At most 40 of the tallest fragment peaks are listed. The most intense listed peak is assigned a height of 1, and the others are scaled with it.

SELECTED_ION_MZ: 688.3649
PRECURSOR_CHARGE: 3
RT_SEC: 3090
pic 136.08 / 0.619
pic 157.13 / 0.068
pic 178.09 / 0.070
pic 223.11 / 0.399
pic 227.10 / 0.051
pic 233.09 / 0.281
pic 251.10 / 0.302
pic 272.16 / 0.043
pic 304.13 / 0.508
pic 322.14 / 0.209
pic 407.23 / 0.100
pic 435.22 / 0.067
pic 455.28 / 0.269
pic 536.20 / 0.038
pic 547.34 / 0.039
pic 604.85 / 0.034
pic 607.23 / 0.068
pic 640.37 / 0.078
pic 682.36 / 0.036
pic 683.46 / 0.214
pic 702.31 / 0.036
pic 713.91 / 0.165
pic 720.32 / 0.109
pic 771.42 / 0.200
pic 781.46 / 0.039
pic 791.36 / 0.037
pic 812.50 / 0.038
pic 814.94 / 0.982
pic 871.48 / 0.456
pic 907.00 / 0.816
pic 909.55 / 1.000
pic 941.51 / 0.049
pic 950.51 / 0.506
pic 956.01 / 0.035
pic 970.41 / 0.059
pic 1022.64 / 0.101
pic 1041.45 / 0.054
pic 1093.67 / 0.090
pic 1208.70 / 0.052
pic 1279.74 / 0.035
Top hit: YSALSDFADALPEPLRVAK, probability 99%
Modifications: none; Formula: C94H147N23O29; Monoisotopic mass: 2062.0735 Da; Cleavages seen: 13 of 18; Precursor neutral mass: 2062.073 Da
Peaks accounted for:
mz,ion
909.55,y8
814.94,y15++
907.00,y17++
136.08,imm(Y)
304.13,b3-H2O
950.51,y18++
871.48,y16++
223.11,a2
251.10,b2
233.09,b2-H2O
455.28,y8++
683.46,y6
322.14,b3
771.42,y14++
713.91,y13++
1022.64,y9
407.23,a4
1093.67,y10
640.37,y12++
435.22,b4
970.41,b9
1041.45,b10
1208.70,y11
227.10,int(PE)
941.51,y18-H2O++
272.16,int(SAL)
547.34,y10++
812.50,y7
682.36,precursor-H2O+++
1279.74,y12
604.85,y11++

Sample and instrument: Conditions of this sample: run type: standard. For these spectra the fragmentation method was HCD. Material: synthetic peptides.